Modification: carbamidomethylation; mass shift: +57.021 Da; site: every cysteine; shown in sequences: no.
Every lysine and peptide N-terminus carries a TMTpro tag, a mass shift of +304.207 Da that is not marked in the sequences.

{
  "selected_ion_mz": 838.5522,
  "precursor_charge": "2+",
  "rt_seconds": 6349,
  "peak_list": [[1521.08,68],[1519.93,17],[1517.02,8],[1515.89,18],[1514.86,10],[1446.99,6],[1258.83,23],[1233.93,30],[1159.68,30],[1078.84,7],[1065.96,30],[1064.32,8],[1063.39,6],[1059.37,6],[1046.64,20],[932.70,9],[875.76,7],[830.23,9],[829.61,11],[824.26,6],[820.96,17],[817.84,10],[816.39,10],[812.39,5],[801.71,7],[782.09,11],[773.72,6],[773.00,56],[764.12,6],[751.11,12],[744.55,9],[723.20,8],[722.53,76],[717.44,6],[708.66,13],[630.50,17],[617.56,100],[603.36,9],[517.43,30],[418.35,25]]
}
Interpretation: LVINGKPITI
How sure: 99%
Formula: C66[13C]14H140N14[15N]4O19 | Calculated monoisotopic mass: 1675.0893 Da | Precursor mass error: +0.3 ppm | Matched intensity: 60% | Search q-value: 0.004
Annotated peaks: 617.56 is b6 2+; 722.53 is b8 2+; 773.00 is b9 2+; 1233.93 is b6; 1159.68 is y8; 517.43 is b2; 418.35 is b1; 1258.83 is y9; 1046.64 is y7; 630.50 is b3; 829.61 is p-H2O 2+; 744.55 is b4; 932.70 is y6; 801.71 is b5; 875.76 is y5; 764.12 is b9-H2O 2+

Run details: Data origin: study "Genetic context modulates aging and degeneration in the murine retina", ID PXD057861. Taxonomy: Mus musculus. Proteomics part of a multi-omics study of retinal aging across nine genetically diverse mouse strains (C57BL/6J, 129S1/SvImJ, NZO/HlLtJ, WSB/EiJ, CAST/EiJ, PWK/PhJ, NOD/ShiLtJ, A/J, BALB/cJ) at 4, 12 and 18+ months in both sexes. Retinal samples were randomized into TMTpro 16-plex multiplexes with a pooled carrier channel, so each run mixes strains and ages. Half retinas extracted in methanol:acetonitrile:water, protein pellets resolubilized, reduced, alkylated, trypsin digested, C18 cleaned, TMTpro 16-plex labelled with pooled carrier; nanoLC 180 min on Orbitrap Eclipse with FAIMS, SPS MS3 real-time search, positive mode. The sample: material: retina; mixed conditions: nine mouse strains at 4, 12 and 18 months, both sexes, plus pooled carrier channel. The peptides result from digestion with trypsin. Spectra were acquired by CID fragmentation; the instrument was Orbitrap Eclipse. The fragment scans are low resolution (about ±0.5 m/z).